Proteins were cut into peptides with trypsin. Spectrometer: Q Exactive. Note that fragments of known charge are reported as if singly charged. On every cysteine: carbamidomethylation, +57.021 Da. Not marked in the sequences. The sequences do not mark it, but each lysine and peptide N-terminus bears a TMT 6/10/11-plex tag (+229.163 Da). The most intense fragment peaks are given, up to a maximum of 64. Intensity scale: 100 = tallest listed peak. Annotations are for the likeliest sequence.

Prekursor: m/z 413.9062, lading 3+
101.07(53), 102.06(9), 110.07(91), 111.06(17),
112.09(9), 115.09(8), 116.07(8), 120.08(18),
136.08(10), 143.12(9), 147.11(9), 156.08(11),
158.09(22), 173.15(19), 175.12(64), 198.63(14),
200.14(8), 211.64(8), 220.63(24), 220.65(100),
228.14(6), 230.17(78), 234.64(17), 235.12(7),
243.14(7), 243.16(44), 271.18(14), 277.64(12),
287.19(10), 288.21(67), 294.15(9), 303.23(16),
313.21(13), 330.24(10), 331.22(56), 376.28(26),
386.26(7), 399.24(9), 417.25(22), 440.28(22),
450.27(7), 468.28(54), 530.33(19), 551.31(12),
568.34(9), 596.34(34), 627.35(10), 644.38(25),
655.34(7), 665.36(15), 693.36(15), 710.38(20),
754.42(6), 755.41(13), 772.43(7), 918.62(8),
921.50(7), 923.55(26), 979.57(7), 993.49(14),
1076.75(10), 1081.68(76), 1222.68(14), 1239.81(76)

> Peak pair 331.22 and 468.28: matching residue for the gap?
Delta = 137.06; match: histidine (H) (residue mass 137.06).

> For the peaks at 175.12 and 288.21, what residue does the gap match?
Delta = 113.09; match: leucine or isoleucine (L/I) (residue mass 113.08).

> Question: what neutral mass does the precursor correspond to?
(m/z − 1.00728) × 3 = 1238.697 Da.

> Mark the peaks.
101.07 → imm Q
102.06 → imm E
110.07 → imm H
112.09 → imm R-NH3
158.09 → y1-NH3
175.12 → y1
200.14 → internal NL-CO
228.14 → internal NL
230.17 → whole tag
234.64 → b2^2+
243.14 → internal LE
271.18 → y2-NH3
288.21 → y2
303.23 → a1
331.22 → b1
399.24 → y3-H2O
417.25 → y3
440.28 → a2
450.27 → b2-H2O
468.28 → b2
530.33 → y4
568.34 → a3
596.34 → b3
627.35 → y5-NH3
644.38 → y5
693.36 → b4-NH3
710.38 → b4
754.42 → y6-H2O
755.41 → y6-NH3
772.43 → y6

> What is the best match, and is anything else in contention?
THQNLELR - 0.99

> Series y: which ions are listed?
y1, y2, y3, y4, y5 and y6.

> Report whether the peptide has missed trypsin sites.
Zero.

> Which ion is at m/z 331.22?
The peak at m/z 331.22 belongs to b1, i.e. the first residue (T), charge 1+.

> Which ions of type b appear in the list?
b1, b2, b3 and b4.